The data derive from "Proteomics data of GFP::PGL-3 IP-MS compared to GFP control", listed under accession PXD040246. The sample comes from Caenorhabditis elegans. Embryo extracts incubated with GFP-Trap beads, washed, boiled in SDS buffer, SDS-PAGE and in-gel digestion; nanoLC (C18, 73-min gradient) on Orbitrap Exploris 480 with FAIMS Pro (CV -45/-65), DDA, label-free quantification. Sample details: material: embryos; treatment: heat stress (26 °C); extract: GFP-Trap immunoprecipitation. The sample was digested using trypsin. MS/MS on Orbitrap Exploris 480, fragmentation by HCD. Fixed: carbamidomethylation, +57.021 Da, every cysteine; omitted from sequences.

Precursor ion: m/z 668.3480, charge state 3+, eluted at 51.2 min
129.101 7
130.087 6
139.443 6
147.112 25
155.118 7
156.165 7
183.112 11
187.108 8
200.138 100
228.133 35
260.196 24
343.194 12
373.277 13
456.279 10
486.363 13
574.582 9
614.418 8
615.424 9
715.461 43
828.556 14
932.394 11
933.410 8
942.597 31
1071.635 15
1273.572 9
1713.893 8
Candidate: NLSDSATNEENLTQLIIK
Assignment confidence: confident, 99%
Also possible: none
Mods: none | Chemical formula: C84H143N23O33 | Error: +0.2 ppm | Intensity explained: 82% | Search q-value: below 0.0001 | Source protein: Beta-catenin-like protein hmp-2 (hmp-2, O44326) | Protein's organism: Caenorhabditis elegans | Order not fixed by the main ion series: N1-L2, S3-E9
Marked peaks:
147.112,y1+
260.196,y2+
373.277,y3+
486.363,y4+
614.418,y5+
715.461,y6+
828.556,y7+
942.597,y8+
1071.635,y9+
228.133,b2+
932.394,b9+
129.101,y1-H2O+
130.087,y1-NH3+
200.138,a2+
343.194,int LTQ
456.279,int LTQL